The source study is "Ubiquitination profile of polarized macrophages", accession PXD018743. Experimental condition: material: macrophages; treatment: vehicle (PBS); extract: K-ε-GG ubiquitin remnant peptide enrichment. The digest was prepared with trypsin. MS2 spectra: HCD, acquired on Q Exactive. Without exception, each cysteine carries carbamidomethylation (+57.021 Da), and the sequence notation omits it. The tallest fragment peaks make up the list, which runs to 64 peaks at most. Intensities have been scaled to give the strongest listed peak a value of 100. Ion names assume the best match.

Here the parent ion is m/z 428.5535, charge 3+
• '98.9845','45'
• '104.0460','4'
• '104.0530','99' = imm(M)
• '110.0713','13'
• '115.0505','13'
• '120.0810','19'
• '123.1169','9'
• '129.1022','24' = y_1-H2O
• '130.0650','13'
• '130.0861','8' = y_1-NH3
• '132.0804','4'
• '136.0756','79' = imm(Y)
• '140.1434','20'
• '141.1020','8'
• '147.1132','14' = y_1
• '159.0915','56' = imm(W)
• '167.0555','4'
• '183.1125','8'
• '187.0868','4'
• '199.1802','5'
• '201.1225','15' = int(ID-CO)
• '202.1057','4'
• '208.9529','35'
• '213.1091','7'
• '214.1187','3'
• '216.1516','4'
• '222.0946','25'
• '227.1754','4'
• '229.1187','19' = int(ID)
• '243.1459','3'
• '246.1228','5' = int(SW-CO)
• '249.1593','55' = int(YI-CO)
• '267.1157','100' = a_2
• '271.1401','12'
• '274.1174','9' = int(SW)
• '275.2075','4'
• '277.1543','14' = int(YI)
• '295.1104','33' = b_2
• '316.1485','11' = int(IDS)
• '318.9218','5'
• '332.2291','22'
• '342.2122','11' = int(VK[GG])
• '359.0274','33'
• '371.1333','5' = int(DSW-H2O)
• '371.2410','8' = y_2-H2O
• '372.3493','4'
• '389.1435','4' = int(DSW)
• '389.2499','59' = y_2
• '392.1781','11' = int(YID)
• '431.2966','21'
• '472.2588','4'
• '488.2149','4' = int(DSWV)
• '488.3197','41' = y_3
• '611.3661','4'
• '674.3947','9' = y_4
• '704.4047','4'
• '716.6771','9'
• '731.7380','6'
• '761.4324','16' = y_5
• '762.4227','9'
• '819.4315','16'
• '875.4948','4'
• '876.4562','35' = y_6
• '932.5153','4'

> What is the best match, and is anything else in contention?
- MYIDSWVK[GG]K: firm

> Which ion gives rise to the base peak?
m/z 267.1157 is assigned as a_2, that is, the first 2 residues (MY), charge 1+, minus CO.

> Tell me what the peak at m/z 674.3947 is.
Identity of m/z 674.3947: y_4 - the last 4 residues (WVKK), charge 1+.